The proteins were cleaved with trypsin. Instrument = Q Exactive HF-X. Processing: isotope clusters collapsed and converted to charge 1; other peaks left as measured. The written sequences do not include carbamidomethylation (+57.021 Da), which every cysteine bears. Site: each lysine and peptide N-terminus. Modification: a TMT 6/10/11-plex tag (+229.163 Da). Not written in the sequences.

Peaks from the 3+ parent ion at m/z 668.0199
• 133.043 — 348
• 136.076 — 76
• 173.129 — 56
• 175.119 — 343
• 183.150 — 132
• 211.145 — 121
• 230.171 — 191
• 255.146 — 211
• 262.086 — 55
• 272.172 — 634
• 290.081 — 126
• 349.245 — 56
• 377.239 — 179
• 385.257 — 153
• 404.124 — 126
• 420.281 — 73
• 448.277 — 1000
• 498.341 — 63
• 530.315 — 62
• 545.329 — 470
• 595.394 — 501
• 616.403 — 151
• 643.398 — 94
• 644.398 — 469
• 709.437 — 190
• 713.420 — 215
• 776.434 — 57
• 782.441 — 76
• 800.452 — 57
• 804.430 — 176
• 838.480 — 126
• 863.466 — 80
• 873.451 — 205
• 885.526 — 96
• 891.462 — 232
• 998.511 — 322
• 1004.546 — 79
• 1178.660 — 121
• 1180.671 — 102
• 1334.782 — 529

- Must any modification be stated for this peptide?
  The answer is no.

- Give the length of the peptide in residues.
  The peptide is 15 residues long.

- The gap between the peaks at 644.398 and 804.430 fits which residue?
  It works out to 160.032, which fits cysteine (C) with carbamidomethylation (residue mass 160.031).

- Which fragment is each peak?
  175.12 y1
272.17 y2
385.26 y3
498.34 y4
595.39 y5
709.44 y6
838.48 y7
998.51 y8
377.24 b1
448.28 b2
545.33 b3
644.40 b4
804.43 b5
891.46 b6
1004.55 b7
255.15 y2-NH3
873.45 b6-H2O
349.25 a1
420.28 a2
616.40 a4
776.43 a5
863.47 a6
183.15 internal-PI-CO
211.15 internal-PI
262.09 internal-CE-CO
290.08 internal-CE
404.12 internal-CEN
133.04 immonium C(cam)
230.17 whole tag

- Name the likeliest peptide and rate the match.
  FAPVCSICENPIIPR [0.99]

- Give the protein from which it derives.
  Filamin-binding LIM protein 1 (FBLIM1, Q8WUP2), residues 299 to 313.

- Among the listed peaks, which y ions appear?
  y1, y2, y3, y4, y5, y6, y7 and y8.